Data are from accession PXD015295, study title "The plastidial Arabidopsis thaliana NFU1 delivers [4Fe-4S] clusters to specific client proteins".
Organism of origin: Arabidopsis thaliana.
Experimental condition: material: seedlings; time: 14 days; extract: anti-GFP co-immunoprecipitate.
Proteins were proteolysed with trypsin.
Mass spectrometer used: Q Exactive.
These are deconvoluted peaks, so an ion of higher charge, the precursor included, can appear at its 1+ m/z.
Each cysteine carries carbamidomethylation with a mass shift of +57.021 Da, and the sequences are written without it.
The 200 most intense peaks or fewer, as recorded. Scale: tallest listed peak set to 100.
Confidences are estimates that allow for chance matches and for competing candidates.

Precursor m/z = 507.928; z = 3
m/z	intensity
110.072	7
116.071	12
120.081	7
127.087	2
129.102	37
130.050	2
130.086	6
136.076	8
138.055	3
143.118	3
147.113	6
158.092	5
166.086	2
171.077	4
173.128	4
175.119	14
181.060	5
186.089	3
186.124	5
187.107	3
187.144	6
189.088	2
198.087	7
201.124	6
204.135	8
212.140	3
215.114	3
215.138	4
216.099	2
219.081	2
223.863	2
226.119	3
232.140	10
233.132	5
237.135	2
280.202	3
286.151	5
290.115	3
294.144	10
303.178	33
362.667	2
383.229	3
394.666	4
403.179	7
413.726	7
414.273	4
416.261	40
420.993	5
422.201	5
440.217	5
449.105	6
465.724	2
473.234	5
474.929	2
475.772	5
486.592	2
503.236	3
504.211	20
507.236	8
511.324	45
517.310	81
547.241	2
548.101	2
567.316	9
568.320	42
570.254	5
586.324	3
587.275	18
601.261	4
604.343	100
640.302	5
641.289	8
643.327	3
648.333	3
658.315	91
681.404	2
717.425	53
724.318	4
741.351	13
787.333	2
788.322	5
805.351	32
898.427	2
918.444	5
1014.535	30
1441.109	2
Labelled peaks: 175.119 y1 +R; 232.140 y2 +G; 303.178 y3 +A; 416.261 y4 +L; 517.310 y5 +T; 604.343 y6 +S; 717.425 y7 +I; 473.234 b4; 587.275 b5 +N; 294.144 b5 2+; 658.315 b6 +A; 805.351 b7 +M[Oxidation]; 403.179 b7 2+; 918.444 b8 +I; 503.236 b9 2+ +S; 158.092 y1-NH3; 215.114 y2-NH3; 286.151 y3-NH3; 586.324 y6-H2O; 212.140 b2-H2O; 570.254 b5-NH3; 640.302 b6-H2O; 641.289 b6-NH3; 741.351 b7-CH4SO; 787.333 b7-H2O; 788.322 b7-NH3; 394.666 b7-NH3 2+; 486.592 parent-CH4SO 3+; 171.077 int ST-H2O; 173.128 int IS-CO; 186.089 int NA; 187.144 int TL-CO; 189.088 int ST; 198.087 int TN-H2O; 201.124 int IS; 215.138 int TL; 216.099 int TN; 219.081 int AM[Oxidation]
Likeliest peptide: KTNENAM[Oxidation]ISTLAGR (0.99)
Explained intensity: 63% | Bonds covered: 10 of 13 | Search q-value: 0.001 | Peptide ends: one end was not made by the enzyme | Residues whose order the peaks leave open: K1-E4